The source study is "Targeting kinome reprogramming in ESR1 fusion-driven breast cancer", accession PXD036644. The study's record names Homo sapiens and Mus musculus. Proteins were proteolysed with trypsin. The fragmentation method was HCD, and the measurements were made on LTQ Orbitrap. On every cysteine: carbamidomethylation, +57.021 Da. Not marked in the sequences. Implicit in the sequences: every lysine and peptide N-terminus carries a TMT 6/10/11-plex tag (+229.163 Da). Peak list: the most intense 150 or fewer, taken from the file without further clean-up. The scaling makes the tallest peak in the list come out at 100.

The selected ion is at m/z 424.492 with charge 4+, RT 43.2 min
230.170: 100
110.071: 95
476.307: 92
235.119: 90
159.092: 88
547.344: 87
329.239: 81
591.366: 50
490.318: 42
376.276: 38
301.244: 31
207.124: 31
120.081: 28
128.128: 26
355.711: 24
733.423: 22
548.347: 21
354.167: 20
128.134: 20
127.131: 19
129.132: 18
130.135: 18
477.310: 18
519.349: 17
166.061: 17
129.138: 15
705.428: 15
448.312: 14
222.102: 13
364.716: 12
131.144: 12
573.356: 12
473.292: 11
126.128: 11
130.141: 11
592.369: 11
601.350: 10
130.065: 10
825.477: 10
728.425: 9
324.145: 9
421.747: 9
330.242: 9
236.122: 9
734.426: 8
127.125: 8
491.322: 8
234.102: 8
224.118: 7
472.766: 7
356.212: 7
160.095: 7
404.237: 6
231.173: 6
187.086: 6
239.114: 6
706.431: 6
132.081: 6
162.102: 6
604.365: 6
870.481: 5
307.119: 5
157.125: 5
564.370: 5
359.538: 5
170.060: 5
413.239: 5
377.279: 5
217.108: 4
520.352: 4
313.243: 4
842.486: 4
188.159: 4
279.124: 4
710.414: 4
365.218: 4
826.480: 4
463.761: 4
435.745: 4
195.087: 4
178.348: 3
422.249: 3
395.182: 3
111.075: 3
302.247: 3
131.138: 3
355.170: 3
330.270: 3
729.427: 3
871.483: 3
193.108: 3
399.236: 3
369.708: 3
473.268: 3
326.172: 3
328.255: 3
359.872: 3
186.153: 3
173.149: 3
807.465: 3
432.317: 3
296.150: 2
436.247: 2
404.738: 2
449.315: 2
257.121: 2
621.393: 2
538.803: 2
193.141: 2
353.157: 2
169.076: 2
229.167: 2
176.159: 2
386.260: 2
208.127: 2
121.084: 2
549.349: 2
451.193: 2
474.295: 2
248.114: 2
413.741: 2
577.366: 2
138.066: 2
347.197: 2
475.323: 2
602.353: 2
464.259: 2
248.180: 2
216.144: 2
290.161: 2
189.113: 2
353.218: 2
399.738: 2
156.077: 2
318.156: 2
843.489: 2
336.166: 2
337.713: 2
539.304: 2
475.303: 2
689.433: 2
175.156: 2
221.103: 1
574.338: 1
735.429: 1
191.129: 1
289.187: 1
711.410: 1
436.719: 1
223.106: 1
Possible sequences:
1. VFAWHPHTNK [firm, 99%]
Modified residues: only the fixed ones | Share of listed intensity explained: 84% | Cleavages seen: 9 of 9 | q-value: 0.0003 | Order taken from the database: none
Matched peaks:
  110.071 immonium H
  111.075 immonium H M+1
  120.081 immonium F
  121.084 immonium F M+1
  126.128 reporter
  127.125 reporter
  127.131 reporter
  128.128 reporter
  128.134 reporter
  129.132 reporter
  129.138 reporter
  130.135 reporter
  130.141 reporter
  131.138 reporter
  131.144 reporter
  159.092 immonium W
  160.095 immonium W M+1
  207.124 int. HP-CO
  208.127 int. HP-CO M+1
  221.103 int. HT-H2O
  230.170 whole tag
  231.173 whole tag M+1
  235.119 int. HP
  236.122 int. HP M+1
  239.114 int. HT
  296.150 int. WH-CO
  301.244 a1
  302.247 a1 M+1
  318.156 int. PHT-H2O
  324.145 int. WH
  329.239 b1
  330.242 b1 M+1
  336.166 int. PHT
  353.157 int. HTN
  355.711 y4-H2O++
  356.212 y4-H2O++ M+1
  364.716 y4++
  365.218 y4++ M+1
  376.276 y1
  377.279 y1 M+1
  395.182 int. AWH
  404.237 y5-H2O++
  404.738 y5-H2O++ M+1
  413.239 y5++
  413.741 y5++ M+1
  435.745 b5++
  436.247 b5++ M+1
  448.312 a2
  449.315 a2 M+1
  472.766 y6-H2O++
  473.268 y6-H2O++ M+1
  473.292 y2-NH3
  474.295 y2-NH3 M+1
  476.307 b2
  477.310 b2 M+1
  490.318 y2
  491.322 y2 M+1
  519.349 a3
  520.352 a3 M+1
  547.344 b3
  548.347 b3 M+1
  549.349 b3 M+2
  573.356 y3-H2O
  574.338 y3-NH3
  591.366 y3
  592.369 y3 M+1
  705.428 a4
  706.431 a4 M+1
  710.414 y4-H2O
  728.425 y4
  729.427 y4 M+1
  733.423 b4
  734.426 b4 M+1
  735.429 b4 M+2
  807.465 y5-H2O
  825.477 y5
  826.480 y5 M+1
  842.486 a5
  843.489 a5 M+1
  870.481 b5
  871.483 b5 M+1